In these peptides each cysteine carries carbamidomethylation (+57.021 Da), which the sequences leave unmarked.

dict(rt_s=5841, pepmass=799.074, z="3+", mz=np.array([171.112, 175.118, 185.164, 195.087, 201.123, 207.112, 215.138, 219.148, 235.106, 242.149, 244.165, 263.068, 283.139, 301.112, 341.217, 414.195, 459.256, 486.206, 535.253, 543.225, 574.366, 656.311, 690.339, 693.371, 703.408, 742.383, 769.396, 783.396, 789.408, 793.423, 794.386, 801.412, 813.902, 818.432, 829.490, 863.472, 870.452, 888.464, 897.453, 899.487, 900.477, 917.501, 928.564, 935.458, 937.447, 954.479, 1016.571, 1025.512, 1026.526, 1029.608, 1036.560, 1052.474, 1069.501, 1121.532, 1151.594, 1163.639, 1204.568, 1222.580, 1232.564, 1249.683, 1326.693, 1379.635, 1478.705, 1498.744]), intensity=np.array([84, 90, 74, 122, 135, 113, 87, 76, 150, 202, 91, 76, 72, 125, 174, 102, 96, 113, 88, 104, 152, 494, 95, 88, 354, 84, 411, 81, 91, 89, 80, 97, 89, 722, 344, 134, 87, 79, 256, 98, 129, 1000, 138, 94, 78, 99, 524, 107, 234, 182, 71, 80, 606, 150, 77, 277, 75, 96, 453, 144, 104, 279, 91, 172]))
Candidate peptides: {"HGYQGLLQGDYFVVDETVRAK": "confident, 99%"}
Calculated mass: 2394.1968 Da; Intensity explained: 70%; Bond coverage: 14 of 20; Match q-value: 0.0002
Peaks accounted for: int. GL at 171.112; b2 at 195.087; y2-NH3 at 201.123; int. LQ at 242.149; int. QGD at 301.112; int. LQGD at 414.195; y8 2+ at 459.256; b4 at 486.206; b10 2+ at 535.253; b5 at 543.225; y5 at 574.366; b6 at 656.311; y6 at 703.408; b7 at 769.396; y7-NH3 at 801.412; y14 2+ at 813.902; y7 at 818.432; y15 2+ at 870.452; b8 at 897.453; y8-H2O at 899.487; y8-NH3 at 900.477; y8 at 917.501; b9-NH3 at 937.447; b9 at 954.479; y9 at 1016.571; b10-NH3 at 1052.474; b10 at 1069.501; y10 at 1163.639; a11 at 1204.568; b11 at 1232.564; y11 at 1326.693; b12 at 1379.635; b13 at 1478.705; y13 at 1498.744

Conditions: The sample: organism: Homo sapiens; material: dental calculus (archaeological). Enzyme: trypsin. MS/MS on Q Exactive Plus, fragmentation by HCD.